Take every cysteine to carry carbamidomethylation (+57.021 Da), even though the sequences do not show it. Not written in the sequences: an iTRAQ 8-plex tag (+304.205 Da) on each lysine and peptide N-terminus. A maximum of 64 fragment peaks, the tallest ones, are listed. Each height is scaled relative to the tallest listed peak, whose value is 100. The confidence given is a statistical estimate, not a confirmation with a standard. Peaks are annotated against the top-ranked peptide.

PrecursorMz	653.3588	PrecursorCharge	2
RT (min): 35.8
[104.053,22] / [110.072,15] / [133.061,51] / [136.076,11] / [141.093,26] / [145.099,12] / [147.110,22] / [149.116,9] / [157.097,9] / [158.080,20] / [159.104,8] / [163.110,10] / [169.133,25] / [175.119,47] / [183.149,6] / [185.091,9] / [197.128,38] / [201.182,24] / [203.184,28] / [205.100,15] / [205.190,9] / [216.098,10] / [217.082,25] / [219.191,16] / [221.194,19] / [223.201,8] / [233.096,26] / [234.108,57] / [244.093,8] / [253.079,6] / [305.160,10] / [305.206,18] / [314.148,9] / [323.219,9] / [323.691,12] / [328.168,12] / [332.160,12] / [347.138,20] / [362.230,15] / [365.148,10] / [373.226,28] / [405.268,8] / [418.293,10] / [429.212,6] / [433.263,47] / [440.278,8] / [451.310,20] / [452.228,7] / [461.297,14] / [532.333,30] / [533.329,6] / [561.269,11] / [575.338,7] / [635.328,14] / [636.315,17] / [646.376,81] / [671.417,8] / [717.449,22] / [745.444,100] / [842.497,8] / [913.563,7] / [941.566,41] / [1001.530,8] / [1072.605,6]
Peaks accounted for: 745.44 -> b4 | 646.38 -> b3 | 234.11 -> y2 | 133.06 -> y1 | 433.26 -> b1 | 941.57 -> b6 | 197.13 -> internal VP | 532.33 -> b2 | 233.10 -> internal MT | 169.13 -> internal VP-CO | 217.08 -> y2-NH3 | 717.45 -> a4 | 104.05 -> M immonium | 347.14 -> y3-H2O | 205.10 -> internal MT-CO | 332.16 -> internal VMT | 328.17 -> internal PVM | 561.27 -> y5 | 216.10 -> y2-H2O | 365.15 -> y3 | 314.15 -> internal VMT-H2O | 842.50 -> b5 | 405.27 -> a1 | 429.21 -> internal PVMT | 1072.61 -> b7
Candidate: QVNVPVMTN
Certainty: very strong, 99%
Modified residues: only the fixed ones
Matched intensity: 56%
Bonds covered: 8 of 8
Observed mass: 1304.703 Da
Residues whose order the peaks leave open: none

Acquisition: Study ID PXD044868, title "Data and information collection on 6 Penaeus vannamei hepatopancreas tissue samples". The material is from Penaeus vannamei. Sample details: material: hepatopancreas; treatment: white spot syndrome virus infection; time: 12 h post infection. Cleaved with trypsin. Spectra were acquired on Q Exactive HF.